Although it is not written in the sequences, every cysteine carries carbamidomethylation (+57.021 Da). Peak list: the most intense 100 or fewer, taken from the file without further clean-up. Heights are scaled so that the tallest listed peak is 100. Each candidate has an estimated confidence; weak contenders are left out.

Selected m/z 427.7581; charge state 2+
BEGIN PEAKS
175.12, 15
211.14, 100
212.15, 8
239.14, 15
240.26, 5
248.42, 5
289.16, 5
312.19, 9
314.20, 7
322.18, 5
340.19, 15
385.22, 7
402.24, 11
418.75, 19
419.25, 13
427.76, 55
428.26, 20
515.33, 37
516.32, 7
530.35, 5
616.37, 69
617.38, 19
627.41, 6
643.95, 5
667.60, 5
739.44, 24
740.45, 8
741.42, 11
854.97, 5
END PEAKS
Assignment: IEPLLNR [90%]
Modifications: none; Elemental formula: C38H67N11O11; Calculated mass: 853.5022 Da; Error: -0.6 ppm; Explained intensity: 43%; Bonds covered: 5 of 6; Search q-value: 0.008; Source protein: BRO1 domain-containing protein BROX homolog (B0507.2, Q22885); Residues: 322-328
Fragment assignments:
y1: 175.12
y2: 289.16
a3: 312.19
b3-18: 322.18
b3: 340.19
y3-17: 385.22
y3: 402.24
prec-18^2: 418.75
prec-18^2 iso1: 419.25
prec^2: 427.76
prec^2 iso1: 428.26
y4: 515.33
y6: 741.42

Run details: Species of origin: Caenorhabditis elegans. Conditions of this sample: material: embryos; treatment: heat stress (26 °C); extract: GFP-Trap immunoprecipitation. Digestion was done with trypsin. Fragmentation by HCD; spectra measured on Orbitrap Exploris 480.